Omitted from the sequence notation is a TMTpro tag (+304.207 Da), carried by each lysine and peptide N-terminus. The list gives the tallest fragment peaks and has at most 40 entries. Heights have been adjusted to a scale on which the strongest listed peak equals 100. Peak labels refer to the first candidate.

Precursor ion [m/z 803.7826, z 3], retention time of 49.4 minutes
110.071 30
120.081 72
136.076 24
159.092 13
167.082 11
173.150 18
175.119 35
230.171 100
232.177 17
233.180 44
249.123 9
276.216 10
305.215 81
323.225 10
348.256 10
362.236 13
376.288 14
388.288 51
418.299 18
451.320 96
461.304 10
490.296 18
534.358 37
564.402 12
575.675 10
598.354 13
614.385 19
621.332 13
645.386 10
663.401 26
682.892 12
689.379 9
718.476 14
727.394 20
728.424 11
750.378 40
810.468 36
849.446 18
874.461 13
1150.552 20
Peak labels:
451.320 y1
614.385 y2
728.424 y3
362.236 b1
490.296 b2
621.332 b3
750.378 b4
849.446 b5
1150.552 b7
136.076 imm. Y
159.092 imm. W
305.215 whole tag
Rank 1: GQMEVWDVKNYK
Estimated probability: 0.99
Molecular formula: C91[13C]21H176N20[15N]6O29S
Mass error: -3.5 ppm
Explained intensity: 35%
Backbone bonds with an ion: 9 of 11
Protein: Eukaryotic translation initiation factor 2A (EIF2A, Q9BY44)
Protein's organism: Homo sapiens
Precursor neutral mass: 2408.326 Da
Residues the ladder does not order: W6-D7, V8-K9

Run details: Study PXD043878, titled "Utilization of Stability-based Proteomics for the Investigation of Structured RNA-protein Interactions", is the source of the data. The sample originates from Homo sapiens. Conditions of this sample: strain: LNCaP; material: nuclear lysate. The protease used was trypsin. The instrument was Orbitrap Exploris 480, and the fragmentation method was HCD.